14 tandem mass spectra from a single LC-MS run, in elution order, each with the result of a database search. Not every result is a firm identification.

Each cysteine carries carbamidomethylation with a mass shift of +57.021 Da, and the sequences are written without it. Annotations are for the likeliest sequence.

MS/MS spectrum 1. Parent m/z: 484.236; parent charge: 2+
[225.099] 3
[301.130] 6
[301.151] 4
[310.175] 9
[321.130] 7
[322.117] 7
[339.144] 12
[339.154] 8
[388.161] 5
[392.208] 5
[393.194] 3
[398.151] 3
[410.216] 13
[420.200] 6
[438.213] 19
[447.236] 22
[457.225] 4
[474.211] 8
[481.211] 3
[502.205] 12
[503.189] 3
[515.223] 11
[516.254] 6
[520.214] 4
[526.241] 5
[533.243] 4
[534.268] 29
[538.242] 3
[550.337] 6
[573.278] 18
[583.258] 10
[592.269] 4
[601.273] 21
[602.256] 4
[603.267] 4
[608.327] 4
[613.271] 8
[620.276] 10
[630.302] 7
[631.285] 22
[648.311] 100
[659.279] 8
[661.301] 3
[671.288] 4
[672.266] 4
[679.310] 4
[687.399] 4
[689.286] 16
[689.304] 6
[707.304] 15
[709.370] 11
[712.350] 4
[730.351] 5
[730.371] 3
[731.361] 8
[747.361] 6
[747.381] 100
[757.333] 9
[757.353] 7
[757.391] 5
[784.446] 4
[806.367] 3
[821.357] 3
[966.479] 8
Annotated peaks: {"y2 +YK": 310.175, "y3 +H": 447.236, "y4 +S": 534.268, "y5 +N": 648.311, "y6 +V": 747.381, "b7": 821.357, "y4-H2O": 516.254, "y5-H2O": 630.302, "y5-NH3": 631.285, "y6-NH3": 730.351, "int. SH": 225.099, "int. HY": 301.130, "int. VNS": 301.151, "int. NSH-H2O": 321.130, "int. NSH": 339.144, "int. SHY": 388.161, "int. VNSH": 438.213, "int. NSHY": 502.205}
Proposed sequence: GYVNSHYK, probability 0.98
Theoretical neutral mass: 966.4559 Da
Matched intensity: 54%
Backbone bonds with an ion: 6 of 7

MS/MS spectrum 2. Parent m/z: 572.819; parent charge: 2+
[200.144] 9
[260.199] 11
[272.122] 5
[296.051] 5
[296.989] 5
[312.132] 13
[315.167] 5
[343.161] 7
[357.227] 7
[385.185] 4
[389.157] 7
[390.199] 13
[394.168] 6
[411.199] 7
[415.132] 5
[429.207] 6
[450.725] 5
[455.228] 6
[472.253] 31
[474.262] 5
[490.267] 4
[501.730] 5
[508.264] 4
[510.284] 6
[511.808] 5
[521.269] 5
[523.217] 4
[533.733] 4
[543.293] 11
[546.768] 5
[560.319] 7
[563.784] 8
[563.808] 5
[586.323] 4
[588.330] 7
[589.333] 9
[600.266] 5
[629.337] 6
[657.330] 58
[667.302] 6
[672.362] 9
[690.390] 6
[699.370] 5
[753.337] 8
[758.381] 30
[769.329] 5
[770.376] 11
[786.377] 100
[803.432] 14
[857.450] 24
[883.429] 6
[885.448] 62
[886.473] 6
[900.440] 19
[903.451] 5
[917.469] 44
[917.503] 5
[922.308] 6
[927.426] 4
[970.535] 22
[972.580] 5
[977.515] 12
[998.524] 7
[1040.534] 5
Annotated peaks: {"y2 +IK": 260.199, "b3 +RIS": 357.227, "b4 +D": 472.253, "b5 +A": 543.293, "b6 +N": 657.330, "b7 +E": 786.377, "b8 +V": 885.448, "b9 +I": 998.524, "y8-H2O": 857.450, "y9-H2O": 970.535, "b4-NH3": 455.228, "a6": 629.337, "a7": 758.381, "precursor-H2O^2+": 563.808, "int. NEV": 343.161}
Proposed sequence: RISDANEVIK, probability 0.85
Theoretical neutral mass: 1143.6248 Da
Matched intensity: 51%
Backbone bonds with an ion: 7 of 9

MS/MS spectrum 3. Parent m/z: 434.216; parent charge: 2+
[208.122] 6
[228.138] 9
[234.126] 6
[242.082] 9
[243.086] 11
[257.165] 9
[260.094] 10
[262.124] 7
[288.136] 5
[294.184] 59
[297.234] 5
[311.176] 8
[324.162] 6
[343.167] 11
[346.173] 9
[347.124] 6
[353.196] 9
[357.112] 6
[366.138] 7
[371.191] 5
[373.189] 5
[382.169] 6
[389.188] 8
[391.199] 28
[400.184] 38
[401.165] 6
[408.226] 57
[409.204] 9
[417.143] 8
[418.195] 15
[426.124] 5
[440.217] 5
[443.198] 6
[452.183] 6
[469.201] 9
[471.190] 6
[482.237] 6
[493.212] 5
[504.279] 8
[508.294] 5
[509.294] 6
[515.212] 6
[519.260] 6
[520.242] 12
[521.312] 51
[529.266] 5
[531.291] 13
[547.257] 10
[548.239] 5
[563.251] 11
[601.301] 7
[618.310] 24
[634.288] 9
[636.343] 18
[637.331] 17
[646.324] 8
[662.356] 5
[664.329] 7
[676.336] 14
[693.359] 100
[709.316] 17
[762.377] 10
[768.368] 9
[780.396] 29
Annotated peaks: {"y2 +FK": 294.184, "y3 +N": 408.226, "y4 +L": 521.312, "y5 +D": 636.343, "y6 +G": 693.359, "y7 +S": 780.396, "b4": 347.124, "y3-NH3": 391.199, "y4-NH3": 504.279, "y6-NH3": 676.336, "y7-H2O": 762.377, "int. LN": 228.138, "int. DLN": 343.167, "int. GDLN": 400.184}
Proposed sequence: SSGDLNFK, probability 0.98
Theoretical neutral mass: 866.4134 Da
Matched intensity: 52%
Backbone bonds with an ion: 6 of 7

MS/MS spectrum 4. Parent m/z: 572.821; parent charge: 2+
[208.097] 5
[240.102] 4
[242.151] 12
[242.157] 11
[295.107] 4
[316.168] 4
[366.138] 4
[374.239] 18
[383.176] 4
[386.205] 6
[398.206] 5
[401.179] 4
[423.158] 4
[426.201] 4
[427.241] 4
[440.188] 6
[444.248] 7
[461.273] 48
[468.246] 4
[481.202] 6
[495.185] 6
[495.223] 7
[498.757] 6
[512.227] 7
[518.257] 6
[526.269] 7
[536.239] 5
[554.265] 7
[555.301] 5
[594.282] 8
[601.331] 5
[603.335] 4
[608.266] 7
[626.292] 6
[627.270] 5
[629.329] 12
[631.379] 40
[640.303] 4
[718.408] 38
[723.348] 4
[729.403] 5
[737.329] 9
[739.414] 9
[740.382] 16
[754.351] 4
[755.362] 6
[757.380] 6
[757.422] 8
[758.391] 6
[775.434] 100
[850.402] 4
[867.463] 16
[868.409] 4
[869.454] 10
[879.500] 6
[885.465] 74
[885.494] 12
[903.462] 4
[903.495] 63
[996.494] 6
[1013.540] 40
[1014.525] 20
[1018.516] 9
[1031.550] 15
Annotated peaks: {"y3 +NLK": 374.239, "y4 +S": 461.273, "y6 +GL": 631.379, "y7 +S": 718.408, "y8 +G": 775.434, "y9 +Q": 903.495, "y10 +Q": 1031.550, "b2 +IQ": 242.151, "y4-NH3": 444.248, "y8-H2O": 757.422, "y10-H2O": 1013.540, "y10-NH3": 1014.525, "int. QQGS": 401.179}
Proposed sequence: IQQGSGLSNLK, probability 0.98
Theoretical neutral mass: 1143.6248 Da
Matched intensity: 51%
Backbone bonds with an ion: 7 of 10

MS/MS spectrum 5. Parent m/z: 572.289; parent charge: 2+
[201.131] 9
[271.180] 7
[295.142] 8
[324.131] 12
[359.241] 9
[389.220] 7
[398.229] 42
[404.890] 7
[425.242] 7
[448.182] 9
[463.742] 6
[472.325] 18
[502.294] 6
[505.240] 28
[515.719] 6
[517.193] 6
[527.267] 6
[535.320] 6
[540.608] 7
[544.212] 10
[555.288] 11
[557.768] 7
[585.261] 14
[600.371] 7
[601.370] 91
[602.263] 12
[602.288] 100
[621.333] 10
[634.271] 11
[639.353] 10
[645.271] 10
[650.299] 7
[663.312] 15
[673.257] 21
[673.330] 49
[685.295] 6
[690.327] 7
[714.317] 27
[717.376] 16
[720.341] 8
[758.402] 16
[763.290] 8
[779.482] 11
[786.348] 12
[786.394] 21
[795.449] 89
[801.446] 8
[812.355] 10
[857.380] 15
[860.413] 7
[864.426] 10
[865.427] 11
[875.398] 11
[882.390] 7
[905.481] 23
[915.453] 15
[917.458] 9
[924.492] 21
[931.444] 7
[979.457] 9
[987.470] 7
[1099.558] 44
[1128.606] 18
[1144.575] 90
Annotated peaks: -
Proposed sequence: no confident match

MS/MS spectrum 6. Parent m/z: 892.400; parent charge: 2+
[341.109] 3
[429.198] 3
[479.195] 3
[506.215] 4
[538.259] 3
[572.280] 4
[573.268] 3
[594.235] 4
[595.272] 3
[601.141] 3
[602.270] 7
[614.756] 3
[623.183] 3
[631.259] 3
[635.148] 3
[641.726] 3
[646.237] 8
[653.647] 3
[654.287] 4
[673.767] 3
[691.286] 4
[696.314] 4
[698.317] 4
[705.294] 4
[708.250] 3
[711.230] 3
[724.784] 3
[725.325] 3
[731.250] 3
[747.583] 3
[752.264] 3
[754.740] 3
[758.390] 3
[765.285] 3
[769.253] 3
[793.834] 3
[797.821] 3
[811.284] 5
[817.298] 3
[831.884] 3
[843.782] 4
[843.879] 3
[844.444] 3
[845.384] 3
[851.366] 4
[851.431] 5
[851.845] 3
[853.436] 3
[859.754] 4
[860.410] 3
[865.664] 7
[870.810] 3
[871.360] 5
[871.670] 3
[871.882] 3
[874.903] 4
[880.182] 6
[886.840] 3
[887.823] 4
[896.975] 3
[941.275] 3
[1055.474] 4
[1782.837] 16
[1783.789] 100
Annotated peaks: -
Proposed sequence: unidentified

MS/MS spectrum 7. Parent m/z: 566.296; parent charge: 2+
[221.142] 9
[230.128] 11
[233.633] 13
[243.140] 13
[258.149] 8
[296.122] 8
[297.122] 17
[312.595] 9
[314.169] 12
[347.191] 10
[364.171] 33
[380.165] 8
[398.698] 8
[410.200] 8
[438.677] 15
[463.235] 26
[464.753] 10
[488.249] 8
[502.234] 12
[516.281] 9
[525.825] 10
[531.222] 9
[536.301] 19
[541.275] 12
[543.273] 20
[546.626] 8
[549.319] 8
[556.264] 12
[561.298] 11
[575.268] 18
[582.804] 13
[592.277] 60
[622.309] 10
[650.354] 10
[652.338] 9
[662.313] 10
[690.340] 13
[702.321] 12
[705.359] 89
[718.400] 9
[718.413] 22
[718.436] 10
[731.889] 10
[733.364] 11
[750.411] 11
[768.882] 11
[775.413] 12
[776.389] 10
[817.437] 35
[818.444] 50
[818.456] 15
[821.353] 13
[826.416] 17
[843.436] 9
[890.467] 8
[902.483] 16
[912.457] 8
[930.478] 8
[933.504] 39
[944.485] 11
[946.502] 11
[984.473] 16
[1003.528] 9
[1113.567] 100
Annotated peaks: {"y3 +CGK": 364.171, "y4 +V": 463.235, "y5 +E": 592.277, "y6 +L": 705.359, "y7 +I": 818.444, "y8 +Q": 946.502, "y9 +G": 1003.528, "y8-H2O^2+": 464.753, "b3-NH3": 297.122, "b4-NH3": 410.200, "b6-NH3": 652.338, "b7-H2O": 750.411, "int. LEVC": 502.234}
Proposed sequence: QGQILEVCGK, probability 0.99
Theoretical neutral mass: 1130.5754 Da
Matched intensity: 32%
Backbone bonds with an ion: 7 of 9
Source protein: Vacuolar proton pump subunit B (PBANKA_1003800, A0A509AJD5)
Taxon: Plasmodium berghei

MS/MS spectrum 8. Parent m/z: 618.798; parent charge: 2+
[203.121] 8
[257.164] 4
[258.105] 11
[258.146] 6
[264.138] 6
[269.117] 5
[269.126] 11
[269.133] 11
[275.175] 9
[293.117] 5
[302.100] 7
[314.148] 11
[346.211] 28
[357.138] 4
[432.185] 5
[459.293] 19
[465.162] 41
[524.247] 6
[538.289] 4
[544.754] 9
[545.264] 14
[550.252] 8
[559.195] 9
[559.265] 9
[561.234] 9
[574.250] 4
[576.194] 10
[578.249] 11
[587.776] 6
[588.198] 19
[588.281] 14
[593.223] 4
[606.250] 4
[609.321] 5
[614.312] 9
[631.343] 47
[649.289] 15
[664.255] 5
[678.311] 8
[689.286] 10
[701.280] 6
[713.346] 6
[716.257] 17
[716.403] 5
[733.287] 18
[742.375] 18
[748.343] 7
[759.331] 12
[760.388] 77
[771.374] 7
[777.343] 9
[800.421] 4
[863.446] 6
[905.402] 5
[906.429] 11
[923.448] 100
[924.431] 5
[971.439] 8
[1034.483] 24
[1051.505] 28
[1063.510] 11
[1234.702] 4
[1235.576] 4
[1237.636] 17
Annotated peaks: -
Proposed sequence: not identified

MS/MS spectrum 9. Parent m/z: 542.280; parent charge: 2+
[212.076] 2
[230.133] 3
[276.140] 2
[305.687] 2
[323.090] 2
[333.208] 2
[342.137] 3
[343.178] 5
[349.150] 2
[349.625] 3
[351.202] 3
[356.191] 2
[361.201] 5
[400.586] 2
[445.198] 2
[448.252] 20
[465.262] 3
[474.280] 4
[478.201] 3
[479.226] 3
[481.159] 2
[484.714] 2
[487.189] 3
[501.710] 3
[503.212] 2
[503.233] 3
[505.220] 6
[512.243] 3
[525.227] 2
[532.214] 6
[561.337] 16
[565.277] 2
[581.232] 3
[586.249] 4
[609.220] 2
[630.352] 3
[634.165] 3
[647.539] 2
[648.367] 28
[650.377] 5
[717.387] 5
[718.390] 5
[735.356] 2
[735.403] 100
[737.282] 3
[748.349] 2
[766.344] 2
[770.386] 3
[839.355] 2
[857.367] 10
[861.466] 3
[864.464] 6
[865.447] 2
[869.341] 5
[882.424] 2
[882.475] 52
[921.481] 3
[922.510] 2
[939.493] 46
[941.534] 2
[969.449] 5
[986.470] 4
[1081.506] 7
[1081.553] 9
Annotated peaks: -
Proposed sequence: no peptide assigned

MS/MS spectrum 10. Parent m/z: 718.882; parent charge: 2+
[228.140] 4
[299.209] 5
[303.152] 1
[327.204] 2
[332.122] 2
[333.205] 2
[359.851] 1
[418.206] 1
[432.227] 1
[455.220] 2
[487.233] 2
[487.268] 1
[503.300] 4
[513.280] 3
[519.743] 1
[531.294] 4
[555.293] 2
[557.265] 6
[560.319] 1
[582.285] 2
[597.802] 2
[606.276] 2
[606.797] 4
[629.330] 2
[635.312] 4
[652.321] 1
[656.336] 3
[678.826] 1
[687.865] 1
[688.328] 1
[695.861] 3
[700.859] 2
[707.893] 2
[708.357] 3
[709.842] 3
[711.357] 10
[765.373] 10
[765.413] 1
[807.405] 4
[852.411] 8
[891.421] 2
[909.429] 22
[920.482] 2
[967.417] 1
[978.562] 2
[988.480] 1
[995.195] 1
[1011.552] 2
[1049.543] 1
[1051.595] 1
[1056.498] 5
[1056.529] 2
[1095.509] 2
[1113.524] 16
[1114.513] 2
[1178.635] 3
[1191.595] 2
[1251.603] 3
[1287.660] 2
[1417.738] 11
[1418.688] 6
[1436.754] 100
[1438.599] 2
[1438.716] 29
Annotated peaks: -
Proposed sequence: not identified

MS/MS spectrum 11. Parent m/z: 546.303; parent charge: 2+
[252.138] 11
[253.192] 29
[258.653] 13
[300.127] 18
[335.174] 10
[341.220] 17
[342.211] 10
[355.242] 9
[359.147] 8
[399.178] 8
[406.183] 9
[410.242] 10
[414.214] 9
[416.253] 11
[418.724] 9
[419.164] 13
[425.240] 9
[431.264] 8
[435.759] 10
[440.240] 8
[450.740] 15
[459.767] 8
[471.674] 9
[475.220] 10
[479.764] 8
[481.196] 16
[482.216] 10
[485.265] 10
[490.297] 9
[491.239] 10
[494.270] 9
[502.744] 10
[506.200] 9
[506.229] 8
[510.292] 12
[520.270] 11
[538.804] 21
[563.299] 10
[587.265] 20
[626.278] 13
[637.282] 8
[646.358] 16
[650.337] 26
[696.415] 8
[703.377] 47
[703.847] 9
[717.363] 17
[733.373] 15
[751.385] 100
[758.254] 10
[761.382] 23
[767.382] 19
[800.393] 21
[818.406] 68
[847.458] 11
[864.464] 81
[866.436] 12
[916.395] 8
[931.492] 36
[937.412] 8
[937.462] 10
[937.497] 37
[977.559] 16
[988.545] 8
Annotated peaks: {"y5": 563.299, "y6 +S": 650.337, "y7 +T": 751.385, "y8 +L": 864.464, "y9 +L": 977.559, "b3 +NLL": 341.220, "y4-H2O": 416.253, "y7-H2O": 733.373, "b4-NH3": 425.240}
Proposed sequence: NLLTSESSLK, probability 0.95
Theoretical neutral mass: 1090.5870 Da
Matched intensity: 27%
Backbone bonds with an ion: 5 of 9

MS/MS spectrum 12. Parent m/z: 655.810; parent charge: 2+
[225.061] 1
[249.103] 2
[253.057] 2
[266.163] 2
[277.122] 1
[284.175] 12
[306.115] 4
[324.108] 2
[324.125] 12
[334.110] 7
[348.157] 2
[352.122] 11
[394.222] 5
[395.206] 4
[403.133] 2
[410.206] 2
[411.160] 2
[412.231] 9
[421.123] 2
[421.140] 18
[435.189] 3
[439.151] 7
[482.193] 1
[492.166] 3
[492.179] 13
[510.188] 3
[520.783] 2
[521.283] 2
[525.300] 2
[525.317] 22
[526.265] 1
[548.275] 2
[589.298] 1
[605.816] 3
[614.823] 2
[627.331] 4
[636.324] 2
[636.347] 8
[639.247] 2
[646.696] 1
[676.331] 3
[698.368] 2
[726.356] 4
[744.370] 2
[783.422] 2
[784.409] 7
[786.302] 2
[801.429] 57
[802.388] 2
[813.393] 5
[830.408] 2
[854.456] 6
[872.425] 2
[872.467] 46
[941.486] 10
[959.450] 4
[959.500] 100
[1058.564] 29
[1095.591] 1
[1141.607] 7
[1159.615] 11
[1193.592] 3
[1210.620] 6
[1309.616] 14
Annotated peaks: -
Proposed sequence: not identified

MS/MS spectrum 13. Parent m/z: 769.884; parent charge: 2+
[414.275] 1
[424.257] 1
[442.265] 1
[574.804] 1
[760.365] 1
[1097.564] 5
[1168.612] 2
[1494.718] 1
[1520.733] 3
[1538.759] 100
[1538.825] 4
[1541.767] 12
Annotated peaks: {"y9^2+": 574.804, "precursor": 1538.759}
Proposed sequence: EFNLYANVRPCR, probability 0.60

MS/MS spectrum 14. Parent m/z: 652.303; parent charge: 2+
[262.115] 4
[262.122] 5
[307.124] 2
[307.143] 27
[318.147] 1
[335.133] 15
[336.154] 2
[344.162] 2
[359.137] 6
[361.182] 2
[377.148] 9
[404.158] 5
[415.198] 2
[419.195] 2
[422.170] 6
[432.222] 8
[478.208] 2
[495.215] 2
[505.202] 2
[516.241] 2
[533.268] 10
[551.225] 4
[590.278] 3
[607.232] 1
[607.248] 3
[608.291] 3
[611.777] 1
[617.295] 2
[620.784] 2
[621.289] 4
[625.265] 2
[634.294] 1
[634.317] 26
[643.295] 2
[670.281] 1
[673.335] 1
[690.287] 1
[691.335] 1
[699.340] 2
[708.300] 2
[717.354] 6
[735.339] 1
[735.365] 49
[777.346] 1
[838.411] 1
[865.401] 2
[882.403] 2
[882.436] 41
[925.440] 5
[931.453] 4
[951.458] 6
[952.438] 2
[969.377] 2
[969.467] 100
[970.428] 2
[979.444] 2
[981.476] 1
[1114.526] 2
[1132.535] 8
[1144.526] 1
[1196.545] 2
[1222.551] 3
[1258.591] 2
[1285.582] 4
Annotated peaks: -
Proposed sequence: unassigned

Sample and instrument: Digested with trypsin. Measurements were performed with timsTOF Pro as the instrument.